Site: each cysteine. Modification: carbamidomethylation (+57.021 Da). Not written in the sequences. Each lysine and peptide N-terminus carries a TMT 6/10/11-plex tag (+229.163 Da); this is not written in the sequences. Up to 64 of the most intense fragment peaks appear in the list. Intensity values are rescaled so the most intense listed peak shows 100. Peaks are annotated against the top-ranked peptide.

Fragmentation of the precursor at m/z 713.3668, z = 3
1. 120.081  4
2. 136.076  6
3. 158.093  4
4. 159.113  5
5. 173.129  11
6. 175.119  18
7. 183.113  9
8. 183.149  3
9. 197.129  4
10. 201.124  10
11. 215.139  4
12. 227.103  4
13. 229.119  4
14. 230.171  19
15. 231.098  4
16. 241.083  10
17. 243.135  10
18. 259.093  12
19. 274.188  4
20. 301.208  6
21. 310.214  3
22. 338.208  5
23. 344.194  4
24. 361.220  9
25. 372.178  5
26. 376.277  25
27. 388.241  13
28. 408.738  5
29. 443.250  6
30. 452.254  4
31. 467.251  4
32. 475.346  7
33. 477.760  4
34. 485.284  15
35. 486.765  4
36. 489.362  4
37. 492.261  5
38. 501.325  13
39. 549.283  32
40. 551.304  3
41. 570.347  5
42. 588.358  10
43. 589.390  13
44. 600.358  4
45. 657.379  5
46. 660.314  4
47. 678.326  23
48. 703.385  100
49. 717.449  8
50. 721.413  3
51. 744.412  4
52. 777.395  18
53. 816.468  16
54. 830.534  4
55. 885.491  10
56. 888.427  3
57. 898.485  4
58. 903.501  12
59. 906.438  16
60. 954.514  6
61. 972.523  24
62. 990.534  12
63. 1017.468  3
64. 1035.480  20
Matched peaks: 175.119 y1 +R, 274.188 y2 +V, 361.220 y3 +S, 492.261 y4 +M, 549.283 y5 +G, 678.326 y6 +E, 777.395 y7 +V, 906.438 y8 +E, 1035.480 y9 +E, 301.208 b1 +A, 388.241 b2 +S, 501.325 b3 +L, 588.358 b4 +S, 703.385 b5 +D, 816.468 b6 +L, 903.501 b7 +S, 990.534 b8 +S, 158.093 y1-NH3, 344.194 y3-NH3, 660.314 y6-H2O, 888.427 y8-H2O, 1017.468 y9-H2O, 570.347 b4-H2O, 885.491 b7-H2O, 972.523 b8-H2O, 173.129 internal-SL-CO, 183.113 internal-SL-H2O, 201.124 internal-SL, 215.139 internal-LE-CO, 229.119 internal-DL, 231.098 internal-EE-CO, 241.083 internal-EE-H2O, 243.135 internal-LE, 259.093 internal-EE, 372.178 internal-LEE, 230.171 tag ion
Ranked matches: {"ASLSDLSSLEEVEGMSVR": "secure, 99%"}
Mods: only the fixed ones
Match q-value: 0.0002
Protein: E3 ubiquitin-protein ligase RNF34 (Rnf34, Q6AYH3)
Residues: 262-279
Species: Rattus norvegicus
Neutral mass: 2137.079 Da
Order taken from the database: none

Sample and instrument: Sample species: Rattus norvegicus. Sample details: material: whole brain. The digest was prepared with trypsin. Instrument used: Orbitrap Fusion. Fragmentation used: HCD.